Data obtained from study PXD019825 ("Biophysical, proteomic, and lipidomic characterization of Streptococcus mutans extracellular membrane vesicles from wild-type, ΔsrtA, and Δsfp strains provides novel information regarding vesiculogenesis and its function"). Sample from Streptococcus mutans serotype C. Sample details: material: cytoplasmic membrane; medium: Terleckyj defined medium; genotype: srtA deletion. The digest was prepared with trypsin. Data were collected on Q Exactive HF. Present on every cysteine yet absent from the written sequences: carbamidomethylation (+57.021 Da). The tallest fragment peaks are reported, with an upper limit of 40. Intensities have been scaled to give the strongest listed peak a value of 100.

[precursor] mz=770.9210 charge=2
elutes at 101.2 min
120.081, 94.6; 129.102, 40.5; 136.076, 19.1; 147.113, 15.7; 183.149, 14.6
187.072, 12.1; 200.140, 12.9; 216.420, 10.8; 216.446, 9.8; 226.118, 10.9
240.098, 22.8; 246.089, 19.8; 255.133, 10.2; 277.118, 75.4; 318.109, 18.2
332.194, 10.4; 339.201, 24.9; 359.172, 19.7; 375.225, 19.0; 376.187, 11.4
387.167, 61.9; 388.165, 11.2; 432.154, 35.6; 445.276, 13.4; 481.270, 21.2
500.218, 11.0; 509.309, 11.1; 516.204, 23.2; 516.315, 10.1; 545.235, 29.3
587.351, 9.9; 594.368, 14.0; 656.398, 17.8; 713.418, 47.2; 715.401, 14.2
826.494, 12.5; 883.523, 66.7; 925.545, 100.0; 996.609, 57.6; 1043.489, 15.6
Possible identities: {"DAMNIIGLGPAIVEK": 0.99}
Chemical formula: C68H117N17O21S | Monoisotopic mass: 1539.8331 Da | Precursor mass error: -3.6 ppm | Intensity explained: 40% | Protein: DNA ligase (ligA, Q8DT49) | Location: 433-447
Annotation: y1-H2O at 129.102; y1 at 147.113; b2 at 187.072; int(GPA) at 226.118; b3 at 318.109; int(LGPA) at 339.201; int(MNI) at 359.172; y3 at 375.225; b4 at 432.154; b5 at 545.235; y6 at 656.398; y7 at 713.418; y8 at 826.494; y9 at 883.523; y10 at 996.609